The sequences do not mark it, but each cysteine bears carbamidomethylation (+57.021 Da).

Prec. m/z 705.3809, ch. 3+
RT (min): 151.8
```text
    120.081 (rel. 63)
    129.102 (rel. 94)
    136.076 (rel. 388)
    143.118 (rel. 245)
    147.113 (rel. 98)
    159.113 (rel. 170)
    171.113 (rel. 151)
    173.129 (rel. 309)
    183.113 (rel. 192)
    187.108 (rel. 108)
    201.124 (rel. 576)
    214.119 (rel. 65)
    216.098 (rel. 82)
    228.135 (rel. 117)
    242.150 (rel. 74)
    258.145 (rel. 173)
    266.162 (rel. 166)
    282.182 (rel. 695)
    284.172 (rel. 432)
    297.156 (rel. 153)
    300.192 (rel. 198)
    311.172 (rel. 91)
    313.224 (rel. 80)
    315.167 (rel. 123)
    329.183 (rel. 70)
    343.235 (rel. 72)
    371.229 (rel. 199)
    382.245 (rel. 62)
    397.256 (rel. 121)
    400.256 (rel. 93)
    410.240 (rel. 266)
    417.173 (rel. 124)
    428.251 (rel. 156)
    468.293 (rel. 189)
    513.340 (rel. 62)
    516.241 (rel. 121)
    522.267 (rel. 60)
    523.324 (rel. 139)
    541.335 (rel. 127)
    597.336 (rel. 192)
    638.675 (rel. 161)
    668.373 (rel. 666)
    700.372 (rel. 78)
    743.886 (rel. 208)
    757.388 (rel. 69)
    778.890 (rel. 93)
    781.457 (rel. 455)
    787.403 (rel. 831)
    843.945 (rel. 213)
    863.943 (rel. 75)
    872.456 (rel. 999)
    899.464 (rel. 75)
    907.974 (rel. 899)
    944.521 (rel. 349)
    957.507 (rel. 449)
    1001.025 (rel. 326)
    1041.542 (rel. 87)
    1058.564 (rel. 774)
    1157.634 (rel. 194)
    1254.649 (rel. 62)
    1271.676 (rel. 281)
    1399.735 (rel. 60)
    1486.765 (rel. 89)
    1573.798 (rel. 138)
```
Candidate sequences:
#1 ISVAGISSQNVNYIAEAIHK, probability 99%
Formula: C93H152N26O30; Mass error: +1.9 ppm; Matched intensity: 95%; Cleavages seen: 19 of 19; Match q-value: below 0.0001; Protein: Aspartate aminotransferase (732869, Q1HQC7); Residues: 409-428; Organism: Bombyx mori; Residues the ladder does not order: none
Annotated peaks:
```text
    120.081 (rel. 63) <?>
    129.102 (rel. 94) <y1-H2O>
    136.076 (rel. 388) <imm. Y>
    143.118 (rel. 245) <internal VA-CO>
    147.113 (rel. 98) <y1>
    159.113 (rel. 170) <internal SV-CO>
    171.113 (rel. 151) <internal VA>
    173.129 (rel. 309) <a2>
    183.113 (rel. 192) <b2-H2O>
    187.108 (rel. 108) <internal SV>
    201.124 (rel. 576) <b2>
    214.119 (rel. 65) <internal NV>
    216.098 (rel. 82) <internal SQ>
    228.135 (rel. 117) <internal VAG>
    242.150 (rel. 74) <internal AGI>
    258.145 (rel. 173) <internal SVA>
    266.162 (rel. 166) <y2-H2O>
    282.182 (rel. 695) <b3-H2O>
    284.172 (rel. 432) <y2>
    297.156 (rel. 153) <?>
    300.192 (rel. 198) <b3>
    311.172 (rel. 91) <?>
    313.224 (rel. 80) <?>
    315.167 (rel. 123) <internal SVAG>
    329.183 (rel. 70) <internal AGIS>
    343.235 (rel. 72) <a4>
    371.229 (rel. 199) <b4>
    382.245 (rel. 62) <?>
    397.256 (rel. 121) <y3>
    400.256 (rel. 93) <a5>
    410.240 (rel. 266) <b5-H2O>
    417.173 (rel. 124) <internal SSQN>
    428.251 (rel. 156) <b5>
    468.293 (rel. 189) <y4>
    513.340 (rel. 62) <a6>
    516.241 (rel. 121) <?>
    522.267 (rel. 60) <?>
    523.324 (rel. 139) <b6-H2O>
    541.335 (rel. 127) <b6>
    597.336 (rel. 192) <y5>
    638.675 (rel. 161) <y18(3+)>
    668.373 (rel. 666) <y6>
    700.372 (rel. 78) <y12(2+)>
    743.886 (rel. 208) <y13(2+)>
    757.388 (rel. 69) <?>
    778.890 (rel. 93) <y14-NH3(2+)>
    781.457 (rel. 455) <y7>
    787.403 (rel. 831) <y14(2+)>
    843.945 (rel. 213) <y15(2+)>
    863.943 (rel. 75) <y16-NH3(2+)>
    872.456 (rel. 999) <y16(2+)>
    899.464 (rel. 75) <y17-NH3(2+)>
    907.974 (rel. 899) <y17(2+)>
    944.521 (rel. 349) <y8>
    957.507 (rel. 449) <b10>
    1001.025 (rel. 326) <y19(2+)>
    1041.542 (rel. 87) <y9-NH3>
    1058.564 (rel. 774) <y9>
    1157.634 (rel. 194) <y10>
    1254.649 (rel. 62) <y11-NH3>
    1271.676 (rel. 281) <y11>
    1399.735 (rel. 60) <y12>
    1486.765 (rel. 89) <y13>
    1573.798 (rel. 138) <y14>
```

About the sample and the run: Species sampled: Bombyx mori. Peptides were produced with trypsin as the protease. Spectra were acquired by HCD fragmentation; the instrument was Q Exactive HF.